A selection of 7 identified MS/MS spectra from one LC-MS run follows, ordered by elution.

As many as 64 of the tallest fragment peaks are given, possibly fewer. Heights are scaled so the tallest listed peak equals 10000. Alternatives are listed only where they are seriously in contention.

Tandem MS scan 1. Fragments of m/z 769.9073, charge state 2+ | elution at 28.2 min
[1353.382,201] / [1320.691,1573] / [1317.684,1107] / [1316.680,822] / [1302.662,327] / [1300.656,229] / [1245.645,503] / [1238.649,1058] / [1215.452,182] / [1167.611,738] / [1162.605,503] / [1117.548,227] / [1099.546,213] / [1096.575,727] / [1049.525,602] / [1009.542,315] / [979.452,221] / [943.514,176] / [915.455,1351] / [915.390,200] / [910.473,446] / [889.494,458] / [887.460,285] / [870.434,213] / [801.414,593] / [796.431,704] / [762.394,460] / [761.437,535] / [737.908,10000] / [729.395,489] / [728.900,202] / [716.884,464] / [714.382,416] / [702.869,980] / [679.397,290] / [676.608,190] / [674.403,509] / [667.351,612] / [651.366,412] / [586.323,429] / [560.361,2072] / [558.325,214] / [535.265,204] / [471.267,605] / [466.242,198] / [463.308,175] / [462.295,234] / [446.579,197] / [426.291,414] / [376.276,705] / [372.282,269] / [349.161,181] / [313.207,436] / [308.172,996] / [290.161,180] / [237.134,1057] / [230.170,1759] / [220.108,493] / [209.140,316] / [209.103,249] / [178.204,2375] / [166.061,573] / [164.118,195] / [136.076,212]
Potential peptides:
#1 [TMT6plex]-M[Oxidation]LC[Carbamidomethyl]QSNPSK[TMT6plex]	0.90
Chemical formula: C58[13C]8H113N15[15N]2O20S2
Intensity explained: 48%
Backbone bonds with an ion: 8 of 8
Ions assigned:
376.276: y1
463.308: y2
560.361: y3
674.403: y4
761.437: y5
889.494: y6
1049.525: y7
1162.605: y8
979.452: b6
426.291: b2-CH4SO
586.323: b3-CH4SO
714.382: b4-CH4SO
801.414: b5-CH4SO
915.455: b6-CH4SO
1099.546: b8-CH4SO
462.295: a2
737.908: parent-CH4SO++
230.170: cleaved tag

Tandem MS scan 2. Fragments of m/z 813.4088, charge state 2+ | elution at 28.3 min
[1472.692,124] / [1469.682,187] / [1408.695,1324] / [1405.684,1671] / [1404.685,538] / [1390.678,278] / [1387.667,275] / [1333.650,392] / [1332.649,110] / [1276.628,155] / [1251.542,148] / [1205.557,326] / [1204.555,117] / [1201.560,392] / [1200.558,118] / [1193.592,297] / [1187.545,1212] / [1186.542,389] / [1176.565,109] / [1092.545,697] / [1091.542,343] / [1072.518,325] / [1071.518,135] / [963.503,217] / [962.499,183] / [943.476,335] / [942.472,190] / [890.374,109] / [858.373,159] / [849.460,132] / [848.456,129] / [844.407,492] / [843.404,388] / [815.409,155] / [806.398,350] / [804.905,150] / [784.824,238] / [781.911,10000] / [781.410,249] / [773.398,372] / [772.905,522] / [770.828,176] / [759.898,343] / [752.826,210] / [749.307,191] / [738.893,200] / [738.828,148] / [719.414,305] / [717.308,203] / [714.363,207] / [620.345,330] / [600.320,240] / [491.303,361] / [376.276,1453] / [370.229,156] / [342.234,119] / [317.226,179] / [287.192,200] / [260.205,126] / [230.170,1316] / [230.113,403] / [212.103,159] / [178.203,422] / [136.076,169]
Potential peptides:
#1 [TMT6plex]-GM[Oxidation]TENEVEDK[TMT6plex]	0.90
Chemical formula: C61[13C]8H114N14[15N]2O26S
Intensity explained: 22%
Backbone bonds with an ion: 8 of 9
Ions assigned:
376.276: y1
491.303: y2
620.345: y3
719.414: y4
848.456: y5
962.499: y6
1091.542: y7
287.192: b1
370.229: b2-CH4SO
600.320: b4-CH4SO
714.363: b5-CH4SO
843.404: b6-CH4SO
890.374: b6-NH3
942.472: b7-CH4SO
1071.518: b8-CH4SO
1186.542: b9-CH4SO
781.410: parent-CH4SO++
230.170: cleaved tag
849.460: y5 iso1
963.503: y6 iso1

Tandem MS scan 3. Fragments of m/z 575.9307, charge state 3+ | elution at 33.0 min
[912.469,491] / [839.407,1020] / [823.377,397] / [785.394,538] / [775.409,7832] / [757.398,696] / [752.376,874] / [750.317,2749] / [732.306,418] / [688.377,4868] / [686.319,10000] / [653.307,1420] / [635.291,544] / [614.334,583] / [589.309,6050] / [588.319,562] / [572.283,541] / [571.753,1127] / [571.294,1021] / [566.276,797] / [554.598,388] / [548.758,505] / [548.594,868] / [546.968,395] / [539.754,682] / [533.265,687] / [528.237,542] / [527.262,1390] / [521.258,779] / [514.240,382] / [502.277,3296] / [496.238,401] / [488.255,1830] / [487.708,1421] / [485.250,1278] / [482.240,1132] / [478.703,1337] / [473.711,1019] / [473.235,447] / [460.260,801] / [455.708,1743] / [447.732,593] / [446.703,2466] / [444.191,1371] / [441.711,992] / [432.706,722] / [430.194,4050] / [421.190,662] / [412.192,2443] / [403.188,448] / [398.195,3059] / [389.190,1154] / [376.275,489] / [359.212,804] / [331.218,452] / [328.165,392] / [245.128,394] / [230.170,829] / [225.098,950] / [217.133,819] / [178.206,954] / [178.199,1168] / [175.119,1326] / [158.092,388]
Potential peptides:
#1 [TMT6plex]-EEM[Oxidation]DHSVSPFM[Oxidation]R	0.99
Chemical formula: C69[13C]4H113N18[15N]O25S2
Intensity explained: 60%
Backbone bonds with an ion: 9 of 11
Ions assigned:
175.119: y1
566.276: y4
653.307: y5
752.376: y6
839.407: y7
359.212: b1
488.255: b2
635.291: b3
750.317: b4
444.191: b5++
487.708: b6++
158.092: y1-NH3
502.277: y4-CH4SO
589.309: y5-CH4SO
688.377: y6-CH4SO
775.409: y7-CH4SO
912.469: y8-CH4SO
571.294: b3-CH4SO
686.319: b4-CH4SO
732.306: b4-H2O
823.377: b5-CH4SO
478.703: b6-H2O++
528.237: b7-H2O++
571.753: b8-H2O++
331.218: a1
460.260: a2
554.598: parent-CH4SO+++
230.170: cleaved tag

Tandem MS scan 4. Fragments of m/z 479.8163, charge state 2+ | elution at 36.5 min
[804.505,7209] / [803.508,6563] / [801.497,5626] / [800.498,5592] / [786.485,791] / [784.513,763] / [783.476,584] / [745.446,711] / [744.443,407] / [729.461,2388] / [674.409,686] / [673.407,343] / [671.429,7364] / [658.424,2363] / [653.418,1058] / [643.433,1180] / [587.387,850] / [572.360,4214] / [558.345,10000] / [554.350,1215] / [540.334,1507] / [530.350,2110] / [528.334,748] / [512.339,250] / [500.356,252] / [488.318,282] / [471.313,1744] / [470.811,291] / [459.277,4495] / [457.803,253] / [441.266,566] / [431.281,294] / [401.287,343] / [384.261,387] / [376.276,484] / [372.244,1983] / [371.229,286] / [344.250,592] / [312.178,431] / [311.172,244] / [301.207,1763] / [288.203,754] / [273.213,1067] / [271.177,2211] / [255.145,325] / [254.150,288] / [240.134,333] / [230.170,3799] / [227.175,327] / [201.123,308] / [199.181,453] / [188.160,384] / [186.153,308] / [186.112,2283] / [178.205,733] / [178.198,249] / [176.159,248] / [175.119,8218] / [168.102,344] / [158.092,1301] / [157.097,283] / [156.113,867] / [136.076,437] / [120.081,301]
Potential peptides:
#1 [TMT6plex]-AASIVLR	0.99
Chemical formula: C40[13C]4H80N11[15N]O11
Intensity explained: 45%
Backbone bonds with an ion: 6 of 6
Ions assigned:
175.119: y1
288.203: y2
500.356: y4
587.387: y5
658.424: y6
301.207: b1
372.244: b2
459.277: b3
572.360: b4
671.429: b5
784.513: b6
158.092: y1-NH3
271.177: y2-NH3
441.266: b3-H2O
554.350: b4-H2O
653.418: b5-H2O
273.213: a1
344.250: a2
431.281: a3
643.433: a5
470.811: parent-H2O++
371.229: ASIV internal
230.170: cleaved tag

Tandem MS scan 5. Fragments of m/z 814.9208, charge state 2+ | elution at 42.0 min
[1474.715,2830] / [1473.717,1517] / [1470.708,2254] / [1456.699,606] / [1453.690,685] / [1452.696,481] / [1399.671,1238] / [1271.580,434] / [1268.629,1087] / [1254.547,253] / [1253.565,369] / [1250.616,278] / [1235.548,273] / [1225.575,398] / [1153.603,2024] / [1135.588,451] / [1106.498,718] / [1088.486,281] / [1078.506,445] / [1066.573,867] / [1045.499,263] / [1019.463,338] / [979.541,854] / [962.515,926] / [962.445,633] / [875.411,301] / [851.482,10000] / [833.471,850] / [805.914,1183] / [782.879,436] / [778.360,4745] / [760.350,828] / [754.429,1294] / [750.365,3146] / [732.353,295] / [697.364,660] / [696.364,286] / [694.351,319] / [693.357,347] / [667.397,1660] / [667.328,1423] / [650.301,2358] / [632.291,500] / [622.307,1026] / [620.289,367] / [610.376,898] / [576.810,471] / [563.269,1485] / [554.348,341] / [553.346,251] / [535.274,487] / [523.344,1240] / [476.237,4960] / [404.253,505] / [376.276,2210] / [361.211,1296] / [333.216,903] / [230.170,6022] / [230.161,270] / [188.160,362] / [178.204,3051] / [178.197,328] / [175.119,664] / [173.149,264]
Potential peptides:
#1 [TMT6plex]-MDSSQPSGSFK[TMT6plex]	0.99
Chemical formula: C64[13C]8H115N15[15N]2O23S
Intensity explained: 73%
Backbone bonds with an ion: 10 of 10
Ions assigned:
376.276: y1
523.344: y2
610.376: y3
667.397: y4
754.429: y5
851.482: y6
979.541: y7
1066.573: y8
1153.603: y9
1268.629: y10
361.211: b1
476.237: b2
563.269: b3
650.301: b4
778.360: b5
875.411: b6
962.445: b7
1019.463: b8
1106.498: b9
1253.565: b10
833.471: y6-H2O
962.515: y7-NH3
1135.588: y9-H2O
1250.616: y10-H2O
632.291: b4-H2O
760.350: b5-H2O
1088.486: b9-H2O
1235.548: b10-H2O
333.216: a1
535.274: a3
622.307: a4
750.365: a5
1078.506: a9
1225.575: a10
805.914: parent-H2O++
230.170: cleaved tag

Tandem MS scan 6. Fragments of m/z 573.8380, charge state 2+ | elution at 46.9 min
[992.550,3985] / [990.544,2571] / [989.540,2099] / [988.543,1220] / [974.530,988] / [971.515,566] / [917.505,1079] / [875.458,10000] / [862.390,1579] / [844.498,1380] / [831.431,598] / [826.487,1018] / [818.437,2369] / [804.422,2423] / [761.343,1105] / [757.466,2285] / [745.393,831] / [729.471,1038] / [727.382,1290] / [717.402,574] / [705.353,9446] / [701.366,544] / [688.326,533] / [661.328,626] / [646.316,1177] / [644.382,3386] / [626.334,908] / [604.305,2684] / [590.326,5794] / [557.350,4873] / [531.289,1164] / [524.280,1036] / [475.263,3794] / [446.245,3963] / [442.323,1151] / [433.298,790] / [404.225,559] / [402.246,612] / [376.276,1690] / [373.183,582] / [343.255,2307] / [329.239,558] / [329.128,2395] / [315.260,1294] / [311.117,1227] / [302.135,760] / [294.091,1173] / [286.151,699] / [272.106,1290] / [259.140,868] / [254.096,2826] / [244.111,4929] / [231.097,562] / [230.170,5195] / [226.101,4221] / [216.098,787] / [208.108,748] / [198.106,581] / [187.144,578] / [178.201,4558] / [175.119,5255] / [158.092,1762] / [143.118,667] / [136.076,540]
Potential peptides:
#1 [TMT6plex]-LVDSLSQR	0.99
Chemical formula: C46[13C]4H88N13[15N]O16
Intensity explained: 39%
Backbone bonds with an ion: 7 of 7
Ions assigned:
175.119: y1
590.326: y5
705.353: y6
804.422: y7
343.255: b1
442.323: b2
557.350: b3
644.382: b4
757.466: b5
844.498: b6
158.092: y1-NH3
286.151: y2-NH3
373.183: y3-NH3
688.326: y6-NH3
826.487: b6-H2O
315.260: a1
729.471: a5
302.135: VDS internal
230.170: cleaved tag
Another precursor seems to contribute: [TMT6plex]-TDPTTLTDDEINR (3+), giving y3 402.246, b2 446.245, y4 531.289, y5 646.316, b5 745.393, y6 761.343, y7 862.390

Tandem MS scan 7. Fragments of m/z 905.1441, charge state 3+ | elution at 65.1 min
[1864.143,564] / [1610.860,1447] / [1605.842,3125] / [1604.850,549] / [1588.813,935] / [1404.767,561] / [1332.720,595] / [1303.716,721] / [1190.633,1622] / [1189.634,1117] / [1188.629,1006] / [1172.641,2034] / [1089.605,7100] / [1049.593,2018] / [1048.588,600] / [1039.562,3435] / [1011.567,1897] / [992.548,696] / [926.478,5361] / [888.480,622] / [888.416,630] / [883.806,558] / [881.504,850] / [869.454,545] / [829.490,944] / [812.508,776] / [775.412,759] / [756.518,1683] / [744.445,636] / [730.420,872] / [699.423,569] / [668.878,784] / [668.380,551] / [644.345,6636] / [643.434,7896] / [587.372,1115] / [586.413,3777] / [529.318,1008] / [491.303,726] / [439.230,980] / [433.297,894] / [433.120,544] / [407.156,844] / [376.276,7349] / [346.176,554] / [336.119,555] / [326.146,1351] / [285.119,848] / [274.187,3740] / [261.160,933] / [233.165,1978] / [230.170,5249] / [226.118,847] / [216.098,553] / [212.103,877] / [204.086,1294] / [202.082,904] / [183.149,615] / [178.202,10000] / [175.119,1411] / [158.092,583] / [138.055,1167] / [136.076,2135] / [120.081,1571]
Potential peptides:
#1 [TMT6plex]-IGEDPQGIPNNLM[Oxidation]PYVSQVAIGR	0.90
Chemical formula: C116[13C]4H194N31[15N]O37S
Intensity explained: 38%
Backbone bonds with an ion: 10 of 22
Ions assigned:
175.119: y1
730.420: y7
829.490: y8
992.548: y9
1089.605: y10
529.318: b3
644.345: b4
869.454: b6
926.478: b7
1039.562: b8
158.092: y1-NH3
1172.641: y11-CH4SO
1610.860: y15-CH4SO
1011.567: a8
883.806: parent-CH4SO+++
326.146: PNN internal
439.230: IPNN internal
136.076: immonium Y
230.170: cleaved tag

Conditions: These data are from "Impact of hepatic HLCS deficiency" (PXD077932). The biological material was derived from Mus musculus. Recorded for this sample: run type: fraction series; material: liver; genotype: Hlcs floxed; time: 24 h fasted; tmt mix: eGFP-injected control and iCre-injected Hlcs liver knockout; fraction: 3. The peptides result from digestion with trypsin. Instrument = Orbitrap Fusion Lumos; fragmentation = HCD.